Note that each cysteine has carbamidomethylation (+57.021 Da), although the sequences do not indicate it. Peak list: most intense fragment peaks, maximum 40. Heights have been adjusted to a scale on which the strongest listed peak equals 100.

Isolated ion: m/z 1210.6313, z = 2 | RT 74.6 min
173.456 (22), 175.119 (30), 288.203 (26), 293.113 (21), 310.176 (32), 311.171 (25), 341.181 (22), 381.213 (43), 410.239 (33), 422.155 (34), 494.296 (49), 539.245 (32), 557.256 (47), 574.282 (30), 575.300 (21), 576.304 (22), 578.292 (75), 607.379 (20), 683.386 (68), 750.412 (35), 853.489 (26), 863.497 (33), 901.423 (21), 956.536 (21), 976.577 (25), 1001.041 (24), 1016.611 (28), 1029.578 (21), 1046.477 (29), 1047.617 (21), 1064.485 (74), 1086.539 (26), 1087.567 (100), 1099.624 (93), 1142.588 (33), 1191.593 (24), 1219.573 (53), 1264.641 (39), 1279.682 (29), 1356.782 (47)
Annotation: 310.176: y_2, 311.171: int. PVN, 341.181: b_3-H2O, 381.213: y_3, 410.239: int. PVNV, 494.296: y_4, 557.256: b_5-NH3, 574.282: b_5, 607.379: y_5, 901.423: b_8, 1016.611: y_9, 1046.477: b_9-H2O, 1064.485: b_9, 1356.782: y_12
Best match: KTETNPETYPDKPVNVIIAYK
Match probability: 90%
Mass error: -6.4 ppm | Bond coverage: 8 of 20 | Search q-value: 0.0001 | From protein: Recombinase RecA (HMPREF0397_1072, D5RCY7) | Position in protein: 25-45 | Organism: Fusobacterium nucleatum | Observed mass: 2419.248 Da

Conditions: Organism: Fusobacterium nucleatum subsp. nucleatum ATCC 23726. Sample conditions: strain: ATCC 23726; material: cells; genome: NZ_CP028109.1. Protease: trypsin. These are HCD spectra acquired on Orbitrap Fusion.